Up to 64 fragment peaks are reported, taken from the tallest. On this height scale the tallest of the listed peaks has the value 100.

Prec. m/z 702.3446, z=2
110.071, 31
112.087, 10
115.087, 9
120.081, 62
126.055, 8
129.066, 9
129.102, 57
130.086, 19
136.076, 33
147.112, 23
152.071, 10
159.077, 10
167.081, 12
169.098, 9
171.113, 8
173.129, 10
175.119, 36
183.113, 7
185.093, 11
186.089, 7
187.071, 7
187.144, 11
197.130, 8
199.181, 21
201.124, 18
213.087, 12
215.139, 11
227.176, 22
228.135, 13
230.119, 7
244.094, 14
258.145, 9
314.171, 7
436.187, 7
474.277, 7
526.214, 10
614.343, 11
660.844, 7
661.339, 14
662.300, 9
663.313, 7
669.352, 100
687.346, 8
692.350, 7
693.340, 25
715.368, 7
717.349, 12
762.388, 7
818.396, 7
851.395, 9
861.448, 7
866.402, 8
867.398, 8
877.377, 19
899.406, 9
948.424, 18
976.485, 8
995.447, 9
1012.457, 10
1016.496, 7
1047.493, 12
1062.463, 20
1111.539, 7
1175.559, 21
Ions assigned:
y1 +K: 147.112
y4 +CEG: 436.187
y6 +QV: 663.313
y7 +V: 762.388
y8 +V: 861.448
y9 +D: 976.485
b2 +QD: 244.094
y1-H2O: 129.102
y1-NH3: 130.086
b5-NH3: 526.214
p-H2O++: 693.340
Potential peptides:
1. QDLADVVQVCEGK [90%]
Modifications: none
Elemental formula: C58H98N16O22S
Matched intensity: 19%
Precursor neutral mass: 1402.675 Da

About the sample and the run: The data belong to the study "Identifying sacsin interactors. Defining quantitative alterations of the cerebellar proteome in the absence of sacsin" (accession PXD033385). Organisms in this study: Homo sapiens and Mus musculus. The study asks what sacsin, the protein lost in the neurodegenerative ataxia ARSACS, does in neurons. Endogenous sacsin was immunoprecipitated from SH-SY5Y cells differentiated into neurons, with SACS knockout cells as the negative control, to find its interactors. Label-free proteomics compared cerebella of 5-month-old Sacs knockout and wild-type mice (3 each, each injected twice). Peptides were generated by digestion with trypsin. Fragmentation type: HCD.